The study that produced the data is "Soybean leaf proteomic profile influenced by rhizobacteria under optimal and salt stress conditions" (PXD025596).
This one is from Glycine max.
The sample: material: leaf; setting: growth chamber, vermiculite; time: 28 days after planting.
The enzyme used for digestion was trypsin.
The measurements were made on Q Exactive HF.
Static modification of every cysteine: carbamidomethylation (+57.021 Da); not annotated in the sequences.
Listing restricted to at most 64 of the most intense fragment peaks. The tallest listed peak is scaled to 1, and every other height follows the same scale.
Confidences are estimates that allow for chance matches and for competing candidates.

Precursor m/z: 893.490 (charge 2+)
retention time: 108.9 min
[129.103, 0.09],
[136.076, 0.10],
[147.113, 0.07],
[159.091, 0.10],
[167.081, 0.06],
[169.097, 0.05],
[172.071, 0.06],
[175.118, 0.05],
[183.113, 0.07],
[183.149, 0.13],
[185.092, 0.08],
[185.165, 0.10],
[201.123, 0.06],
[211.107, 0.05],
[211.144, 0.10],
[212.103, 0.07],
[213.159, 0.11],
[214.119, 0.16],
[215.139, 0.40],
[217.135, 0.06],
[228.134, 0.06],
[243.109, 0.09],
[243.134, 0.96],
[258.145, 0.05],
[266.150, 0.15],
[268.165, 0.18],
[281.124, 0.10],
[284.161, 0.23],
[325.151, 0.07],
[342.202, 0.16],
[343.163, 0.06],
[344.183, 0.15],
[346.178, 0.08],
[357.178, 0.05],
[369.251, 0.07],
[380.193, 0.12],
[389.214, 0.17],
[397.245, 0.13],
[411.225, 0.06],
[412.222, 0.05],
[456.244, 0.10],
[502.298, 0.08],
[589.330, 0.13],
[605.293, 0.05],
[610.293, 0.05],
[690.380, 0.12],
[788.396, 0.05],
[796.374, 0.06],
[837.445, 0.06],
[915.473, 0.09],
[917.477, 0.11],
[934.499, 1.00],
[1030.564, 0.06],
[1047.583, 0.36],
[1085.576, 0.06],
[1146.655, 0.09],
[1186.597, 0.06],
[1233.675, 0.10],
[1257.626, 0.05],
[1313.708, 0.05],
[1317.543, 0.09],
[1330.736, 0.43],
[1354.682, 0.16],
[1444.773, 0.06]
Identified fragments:
- y8, 934.499
- b2, 243.134
- y12, 1330.736
- a2, 215.139
- y9, 1047.583
- int. PSV, 284.161
- y3, 389.214
- int. VN, 214.119
- b3, 342.202
- int. PSV-H2O, 266.150
- int. LP-CO, 183.149
- int. PSVL, 397.245
- y5, 589.330
- y6, 690.380
- y8-NH3, 917.477
- int. VL, 213.159
- b4, 456.244
- y11, 1233.675
- int. LP, 211.144
- int. VL-CO, 185.165
- y1-H2O, 129.103
- y10, 1146.655
- int. NQ, 243.109
- int. PFT, 346.178
- y4, 502.298
- int. PS, 185.092
- y1, 147.113
- int. EVN-H2O, 325.151
- int. SL-H2O, 183.113
- int. NP, 212.103
- int. LN, 228.134
- int. SL, 201.123
- int. EVN, 343.163
- int. PS-H2O, 167.081
- y13, 1444.773
- y7, 837.445
- y9-NH3, 1030.564
- y12-NH3, 1313.708
- y2-NH3, 258.145
Proposed peptide: IEVNPSVLPFTSLNQK (very strong, 99%)
Chemical formula: C81H132N20O25 | Monoisotopic mass: 1784.9672 Da | Intensity explained: 77% | Cleavages seen: 13 of 15